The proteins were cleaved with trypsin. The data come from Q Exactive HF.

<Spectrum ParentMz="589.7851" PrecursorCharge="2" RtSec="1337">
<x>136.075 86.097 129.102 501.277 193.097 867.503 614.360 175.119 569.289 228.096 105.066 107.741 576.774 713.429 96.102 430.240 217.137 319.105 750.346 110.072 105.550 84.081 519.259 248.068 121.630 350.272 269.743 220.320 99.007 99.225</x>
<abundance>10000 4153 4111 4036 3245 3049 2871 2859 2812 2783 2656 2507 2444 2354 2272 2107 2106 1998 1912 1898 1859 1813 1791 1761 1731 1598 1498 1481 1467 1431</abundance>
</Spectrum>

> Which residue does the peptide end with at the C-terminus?
R (arginine).

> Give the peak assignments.
- y1, 175.119
- y4, 430.240
- y5, 501.277
- y6, 614.360
- y7, 713.429
- b2, 248.068
- b3, 319.105
- y9-CH4SO, 867.503
- immonium L/I, 86.097

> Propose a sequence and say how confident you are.
SC[Carbamidomethyl]AM[Oxidation]VLAASPR (prob. 99%)

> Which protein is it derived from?
tRNA-binding domain-containing protein (ASPBRDRAFT_48399, A0A1L9U5C9), residues 337 to 347.

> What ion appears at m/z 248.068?
m/z 248.068: b2, the first 2 residues (SC), charge 1+.

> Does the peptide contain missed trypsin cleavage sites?
None present.

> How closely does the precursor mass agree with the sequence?
By calculation the m/z is 589.7865, which means an error of -2.3 ppm.